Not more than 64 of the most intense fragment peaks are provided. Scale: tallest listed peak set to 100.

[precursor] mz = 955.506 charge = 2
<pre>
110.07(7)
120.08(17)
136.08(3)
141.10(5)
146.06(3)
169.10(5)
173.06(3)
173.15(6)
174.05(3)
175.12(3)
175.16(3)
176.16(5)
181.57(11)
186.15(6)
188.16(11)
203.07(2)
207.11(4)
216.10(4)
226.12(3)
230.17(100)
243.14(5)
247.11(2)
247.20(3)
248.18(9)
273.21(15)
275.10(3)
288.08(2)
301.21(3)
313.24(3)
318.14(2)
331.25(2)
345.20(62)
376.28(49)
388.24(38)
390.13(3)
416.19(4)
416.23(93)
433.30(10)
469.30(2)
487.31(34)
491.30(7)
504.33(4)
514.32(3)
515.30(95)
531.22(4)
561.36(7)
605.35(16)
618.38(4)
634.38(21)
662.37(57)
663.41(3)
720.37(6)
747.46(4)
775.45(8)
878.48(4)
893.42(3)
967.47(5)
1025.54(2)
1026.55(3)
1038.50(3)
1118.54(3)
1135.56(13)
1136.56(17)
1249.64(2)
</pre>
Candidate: (+229.16)-DAVFIPAGW(+3.99)DNDK(+229.16)
Probability: 90%
Elemental formula: C81[13C]8H134N18[15N]2O26
Monoisotopic mass: 1908.9987 Da
Matched intensity: 80%
Bonds covered: 11 of 12
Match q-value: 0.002
Protein match: Cytoplasmic dynein 1 light intermediate chain 1 (Dync1li1, Q8R1Q8)
Protein positions: 319-331
Precursor neutral mass: 1908.997 Da
Peak annotations:
<pre>
110.07(7) ?
120.08(17) immonium F
136.08(3) ?
141.10(5) int(PA-CO)
146.06(3) ?
169.10(5) int(PA)
173.06(3) ?
173.15(6) ?
174.05(3) ?
175.12(3) ?
175.16(3) ?
176.16(5) ?
181.57(11) ?
186.15(6) ?
188.16(11) ?
203.07(2) ?
207.11(4) ?
216.10(4) ?
226.12(3) int(PAG)
230.17(100) intact tag
243.14(5) ?
247.11(2) ?
247.20(3) ?
248.18(9) ?
273.21(15) ?
275.10(3) ?
288.08(2) ?
301.21(3) ?
313.24(3) ?
318.14(2) ?
331.25(2) ?
345.20(62) b1
376.28(49) y1
388.24(38) a2
390.13(3) ?
416.19(4) int(PAGW(+3.99))
416.23(93) b2
433.30(10) ?
469.30(2) ?
487.31(34) a3
491.30(7) y2
504.33(4) ?
514.32(3) ?
515.30(95) b3
531.22(4) int(PAGW(+3.99)D)
561.36(7) ?
605.35(16) y3
618.38(4) ?
634.38(21) a4
662.37(57) b4
663.41(3) ?
720.37(6) y4
747.46(4) a5
775.45(8) b5
878.48(4) ?
893.42(3) y5-NH3
967.47(5) y6
1025.54(2) ?
1026.55(3) ?
1038.50(3) y7
1118.54(3) y8-NH3
1135.56(13) y8
1136.56(17) y8 M+1
1249.64(2) ?
</pre>

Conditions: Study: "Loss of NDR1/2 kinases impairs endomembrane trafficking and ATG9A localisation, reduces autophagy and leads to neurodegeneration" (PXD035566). Sample species: Mus musculus. The sample: strain: C57BL/6J background; material: hippocampus; time: postnatal day 20; extract: total proteome (phospho-enrichment flow-through), high-pH reversed-phase fraction; tmt mix: 5 control and 5 Ndr1/2 double knockout hippocampi; fraction: high-pH fraction 4. enzyme=trypsin. Acquisition: HCD on Orbitrap Eclipse.